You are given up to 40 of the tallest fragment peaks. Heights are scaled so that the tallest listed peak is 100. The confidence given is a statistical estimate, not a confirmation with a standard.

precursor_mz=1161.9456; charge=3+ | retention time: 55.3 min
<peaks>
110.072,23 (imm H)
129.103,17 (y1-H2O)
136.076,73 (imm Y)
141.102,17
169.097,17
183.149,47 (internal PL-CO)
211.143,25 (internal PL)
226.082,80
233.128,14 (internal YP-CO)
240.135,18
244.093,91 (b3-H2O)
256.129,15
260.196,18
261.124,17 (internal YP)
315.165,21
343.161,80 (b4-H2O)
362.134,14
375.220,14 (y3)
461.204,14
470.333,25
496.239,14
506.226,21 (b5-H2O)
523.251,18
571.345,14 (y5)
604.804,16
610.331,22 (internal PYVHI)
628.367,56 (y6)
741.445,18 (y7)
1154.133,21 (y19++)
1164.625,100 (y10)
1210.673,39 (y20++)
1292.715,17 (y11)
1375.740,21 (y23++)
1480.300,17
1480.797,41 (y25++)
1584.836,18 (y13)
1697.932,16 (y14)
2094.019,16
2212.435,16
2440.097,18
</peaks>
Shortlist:
1. SSSVYPLSQDLPYVHIIYQ[+0.9840]KPYYLGPVVEK - fairly high, 90%
Mods: deamidation on Q19
Theoretical neutral mass: 3482.8014 Da
Precursor error: +3.9 ppm
From protein: WD repeat and coiled-coil-containing protein (WDCP, Q9H6R7)
Protein's organism: Homo sapiens
Observed mass: 3482.815 Da
Residues the ladder does not order: S1-Y5, P6-L7, S8-D10, P12-I16, Y18-Q19, P21-Y23, P26-V27, V28-K30

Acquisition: Organism of origin: Homo sapiens. Digestion enzyme: trypsin. Fragmentation technique: HCD.